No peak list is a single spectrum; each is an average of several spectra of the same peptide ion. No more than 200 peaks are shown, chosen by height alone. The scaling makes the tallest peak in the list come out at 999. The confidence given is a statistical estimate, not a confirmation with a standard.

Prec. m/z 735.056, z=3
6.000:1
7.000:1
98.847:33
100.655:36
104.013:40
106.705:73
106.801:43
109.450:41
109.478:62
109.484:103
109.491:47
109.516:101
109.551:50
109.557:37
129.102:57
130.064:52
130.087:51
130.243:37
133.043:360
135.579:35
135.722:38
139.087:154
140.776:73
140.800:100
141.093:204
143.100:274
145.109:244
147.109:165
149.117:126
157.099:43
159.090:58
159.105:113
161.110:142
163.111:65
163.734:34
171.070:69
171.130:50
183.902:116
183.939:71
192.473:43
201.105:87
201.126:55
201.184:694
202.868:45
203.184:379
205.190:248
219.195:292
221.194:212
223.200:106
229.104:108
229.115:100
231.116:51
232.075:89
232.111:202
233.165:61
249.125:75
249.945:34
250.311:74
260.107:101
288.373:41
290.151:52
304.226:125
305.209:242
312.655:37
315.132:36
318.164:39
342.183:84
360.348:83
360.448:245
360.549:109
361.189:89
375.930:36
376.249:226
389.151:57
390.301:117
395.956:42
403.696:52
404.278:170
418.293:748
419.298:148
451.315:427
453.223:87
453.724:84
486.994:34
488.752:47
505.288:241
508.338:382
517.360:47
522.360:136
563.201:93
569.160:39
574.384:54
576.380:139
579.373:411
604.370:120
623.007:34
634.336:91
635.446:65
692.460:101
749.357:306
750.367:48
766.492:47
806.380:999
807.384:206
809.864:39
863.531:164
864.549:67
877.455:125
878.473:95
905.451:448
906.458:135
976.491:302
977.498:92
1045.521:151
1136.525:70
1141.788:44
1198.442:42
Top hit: (+304.21)-AEEDGVAC(+57.02)VEFIAGK(+304.21)
Probability: 99%
Mods: an iTRAQ 8-plex tag on the N-terminus, carbamidomethylation on C8 and an iTRAQ 8-plex tag on K15; Molecular formula: C82[13C]14H155N23[15N]2O31S; Explained intensity: 35%
Peak assignments: imm(C(cam)) (133.043) | cleaved tag (305.209) | b1 (376.249) | int. C(+57.02)VE (389.151) | y1 (451.315) | b2 (505.288) | y2 (508.338) | y3 (579.373) | b3 (634.336) | y4 (692.460) | b4 (749.357) | b4 13C (750.367) | b5 (806.380) | b5 13C (807.384) | a6 (877.455) | a6 13C (878.473) | b6 (905.451) | b6 13C (906.458) | b7 (976.491) | b7 13C (977.498) | b8 (1136.525)

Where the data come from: The sample derives from Arabidopsis thaliana. Fragmentation: HCD.